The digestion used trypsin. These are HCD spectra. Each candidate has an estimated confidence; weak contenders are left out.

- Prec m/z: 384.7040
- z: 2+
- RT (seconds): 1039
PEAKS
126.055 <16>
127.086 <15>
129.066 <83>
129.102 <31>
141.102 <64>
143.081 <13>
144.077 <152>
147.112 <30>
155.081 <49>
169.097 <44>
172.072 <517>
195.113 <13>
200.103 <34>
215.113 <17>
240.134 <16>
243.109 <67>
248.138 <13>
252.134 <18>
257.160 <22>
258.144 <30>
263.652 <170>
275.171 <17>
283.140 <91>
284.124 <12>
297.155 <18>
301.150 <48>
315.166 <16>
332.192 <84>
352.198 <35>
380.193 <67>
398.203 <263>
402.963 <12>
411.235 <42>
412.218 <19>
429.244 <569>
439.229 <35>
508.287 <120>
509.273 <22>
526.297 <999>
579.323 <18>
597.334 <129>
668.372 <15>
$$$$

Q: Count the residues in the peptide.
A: Length: 8 residues.

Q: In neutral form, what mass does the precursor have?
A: The m/z less the proton mass (1.00728), all multiplied by 2, is 767.393 Da.

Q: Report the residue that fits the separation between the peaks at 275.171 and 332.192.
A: The residue matching the gap of 57.021 is glycine (G), residue mass 57.021.

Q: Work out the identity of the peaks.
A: [(147.112, "y1+ +K"), (275.171, "y2+ +Q"), (332.192, "y3+ +G"), (429.244, "y4+ +P"), (526.297, "y5+ +P"), (263.652, "y5++"), (597.334, "y6+ +A"), (668.372, "y7+ +A"), (172.072, "b2+ +[Carbamyl]-GA"), (243.109, "b3+ +A"), (129.102, "y1-H2O+"), (257.160, "y2-H2O+"), (258.144, "y2-NH3+"), (315.166, "y3-NH3+"), (411.235, "y4-H2O+"), (412.218, "y4-NH3+"), (509.273, "y5-NH3+"), (144.077, "a2+"), (215.113, "a3+"), (127.086, "int. PG-CO"), (141.102, "int. AP-CO"), (143.081, "int. AA"), (155.081, "int. PG"), (169.097, "int. AP"), (195.113, "int. PP"), (240.134, "int. AAP"), (252.134, "int. PPG"), (283.140, "int. PGQ"), (380.193, "int. PPGQ")]

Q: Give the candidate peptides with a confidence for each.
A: {"[Carbamyl]-GAAPPGQK": "99%"}